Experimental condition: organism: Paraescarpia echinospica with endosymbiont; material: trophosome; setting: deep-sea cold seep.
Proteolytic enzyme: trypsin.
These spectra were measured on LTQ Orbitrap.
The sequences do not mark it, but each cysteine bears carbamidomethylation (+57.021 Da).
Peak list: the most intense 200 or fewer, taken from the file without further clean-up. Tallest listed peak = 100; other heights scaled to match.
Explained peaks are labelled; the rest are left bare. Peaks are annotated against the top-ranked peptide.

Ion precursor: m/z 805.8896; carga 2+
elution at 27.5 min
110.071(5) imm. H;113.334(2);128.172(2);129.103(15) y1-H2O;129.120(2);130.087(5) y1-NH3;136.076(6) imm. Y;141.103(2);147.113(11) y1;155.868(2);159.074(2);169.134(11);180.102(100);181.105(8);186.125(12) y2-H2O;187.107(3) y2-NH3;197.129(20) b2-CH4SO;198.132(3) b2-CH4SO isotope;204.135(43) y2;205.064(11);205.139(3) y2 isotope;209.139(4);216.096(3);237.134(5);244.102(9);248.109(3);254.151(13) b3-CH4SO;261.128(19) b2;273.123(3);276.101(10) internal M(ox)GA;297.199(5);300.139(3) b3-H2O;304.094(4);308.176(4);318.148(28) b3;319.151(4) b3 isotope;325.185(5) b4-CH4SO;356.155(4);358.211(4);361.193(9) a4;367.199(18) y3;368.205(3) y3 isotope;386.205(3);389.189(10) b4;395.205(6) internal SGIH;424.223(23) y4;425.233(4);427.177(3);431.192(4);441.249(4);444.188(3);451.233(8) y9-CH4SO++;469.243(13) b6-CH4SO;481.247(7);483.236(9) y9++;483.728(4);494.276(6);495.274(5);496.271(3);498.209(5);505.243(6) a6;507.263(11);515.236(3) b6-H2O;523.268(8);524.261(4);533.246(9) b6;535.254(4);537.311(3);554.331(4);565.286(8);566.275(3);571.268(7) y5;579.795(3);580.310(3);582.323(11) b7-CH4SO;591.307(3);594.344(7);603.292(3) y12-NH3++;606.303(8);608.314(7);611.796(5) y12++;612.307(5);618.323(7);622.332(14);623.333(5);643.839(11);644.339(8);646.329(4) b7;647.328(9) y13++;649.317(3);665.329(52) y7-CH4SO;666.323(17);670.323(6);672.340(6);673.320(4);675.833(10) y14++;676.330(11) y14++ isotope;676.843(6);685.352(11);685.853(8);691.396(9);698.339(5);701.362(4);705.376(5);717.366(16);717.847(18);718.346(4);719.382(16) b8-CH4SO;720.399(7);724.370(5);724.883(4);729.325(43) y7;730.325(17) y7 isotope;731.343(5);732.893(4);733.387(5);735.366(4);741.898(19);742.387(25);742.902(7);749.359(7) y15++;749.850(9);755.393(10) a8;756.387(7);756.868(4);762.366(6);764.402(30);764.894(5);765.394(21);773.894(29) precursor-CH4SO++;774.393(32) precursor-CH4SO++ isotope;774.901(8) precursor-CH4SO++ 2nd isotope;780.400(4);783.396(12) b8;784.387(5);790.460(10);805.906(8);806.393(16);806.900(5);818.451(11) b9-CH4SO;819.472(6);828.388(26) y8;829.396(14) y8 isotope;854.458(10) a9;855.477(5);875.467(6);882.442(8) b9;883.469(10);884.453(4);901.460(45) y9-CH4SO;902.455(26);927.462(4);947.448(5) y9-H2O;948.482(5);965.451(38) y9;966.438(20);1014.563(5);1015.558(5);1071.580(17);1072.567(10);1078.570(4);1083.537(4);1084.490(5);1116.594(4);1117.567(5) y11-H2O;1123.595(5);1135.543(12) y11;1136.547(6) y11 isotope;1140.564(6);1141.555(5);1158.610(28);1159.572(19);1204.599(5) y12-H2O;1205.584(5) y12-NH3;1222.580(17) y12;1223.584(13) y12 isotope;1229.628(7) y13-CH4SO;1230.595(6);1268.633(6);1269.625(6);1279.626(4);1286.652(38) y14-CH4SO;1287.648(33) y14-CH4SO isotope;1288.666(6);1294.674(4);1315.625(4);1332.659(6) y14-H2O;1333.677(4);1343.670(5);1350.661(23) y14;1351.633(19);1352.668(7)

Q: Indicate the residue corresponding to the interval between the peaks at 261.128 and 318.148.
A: The separation is 57.020, consistent with glycine (G) at residue mass 57.021.

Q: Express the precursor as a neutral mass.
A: 1609.765 Da, obtained as 2 × (m/z − 1.00728).

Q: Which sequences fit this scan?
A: LM(ox)GASGIHVGTM(ox)GYGK, 99%

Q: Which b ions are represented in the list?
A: b2, b3, b4, b6, b7, b8 and b9.

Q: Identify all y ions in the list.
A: y1, y2, y3, y4, y5, y7, y8, y9, y11, y12, y13, y14 and y15.

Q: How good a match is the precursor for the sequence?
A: The m/z calculates to 805.8869, so the error is +3.3 ppm.

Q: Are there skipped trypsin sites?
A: None present.